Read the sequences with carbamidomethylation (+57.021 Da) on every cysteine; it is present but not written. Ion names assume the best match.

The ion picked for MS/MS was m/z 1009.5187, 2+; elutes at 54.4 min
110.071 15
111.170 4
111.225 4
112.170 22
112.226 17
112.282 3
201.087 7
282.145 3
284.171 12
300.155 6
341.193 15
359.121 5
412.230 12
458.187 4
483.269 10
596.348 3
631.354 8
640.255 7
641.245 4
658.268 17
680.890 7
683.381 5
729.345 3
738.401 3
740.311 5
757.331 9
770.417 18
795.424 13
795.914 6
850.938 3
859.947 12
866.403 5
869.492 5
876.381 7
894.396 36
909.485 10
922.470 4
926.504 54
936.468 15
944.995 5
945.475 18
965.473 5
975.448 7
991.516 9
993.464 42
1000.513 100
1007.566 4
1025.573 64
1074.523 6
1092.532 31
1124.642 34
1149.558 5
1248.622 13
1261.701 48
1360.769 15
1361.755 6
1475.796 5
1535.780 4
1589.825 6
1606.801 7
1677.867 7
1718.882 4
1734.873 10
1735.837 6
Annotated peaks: H immonium at 110.07 | b2 at 201.09 | b3-H2O at 282.15 | y2 at 284.17 | b3 at 300.16 | y3 at 341.19 | END internal at 359.12 | y4 at 412.23 | VEND internal at 458.19 | y5 at 483.27 | y6 at 596.35 | y13++ at 631.35 | b6-H2O at 640.26 | b6-NH3 at 641.25 | b6 at 658.27 | y14++ at 680.89 | y7 at 683.38 | a7 at 729.35 | y15++ at 738.40 | b7-NH3 at 740.31 | b7 at 757.33 | y8 at 770.42 | y16++ at 795.42 | y17-H2O++ at 850.94 | y17++ at 859.95 | a8 at 866.40 | y9 at 869.49 | b8-H2O at 876.38 | b8 at 894.40 | y18++ at 909.49 | y10 at 926.50 | b19++ at 936.47 | y19++ at 945.00 | a9 at 965.47 | b9-H2O at 975.45 | b9 at 993.46 | precursor-H2O++ at 1000.51 | y11-H2O at 1007.57 | y11 at 1025.57 | b10-H2O at 1074.52 | b10 at 1092.53 | y12 at 1124.64 | b11 at 1149.56 | b12 at 1248.62 | y13 at 1261.70 | y14 at 1360.77 | y15 at 1475.80 | b15 at 1535.78 | y16 at 1589.83 | b16 at 1606.80 | y17 at 1718.88 | b18 at 1734.87
Proposed sequence: EAVENDVHVVGVSSLAAGHK
ID confidence: almost certain, 99%
Modified residues: none
Mass error: -0.0 ppm
Matched intensity: 88%
Backbone bonds with an ion: 19 of 19
Observed mass: 2017.023 Da

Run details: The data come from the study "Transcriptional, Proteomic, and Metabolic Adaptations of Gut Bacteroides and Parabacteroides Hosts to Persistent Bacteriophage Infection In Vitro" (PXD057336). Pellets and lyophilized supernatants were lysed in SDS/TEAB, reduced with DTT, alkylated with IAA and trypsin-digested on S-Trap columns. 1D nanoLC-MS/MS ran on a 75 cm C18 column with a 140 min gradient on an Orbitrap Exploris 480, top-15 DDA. Proteins were proteolysed with trypsin. These are HCD spectra acquired on Orbitrap Exploris 480.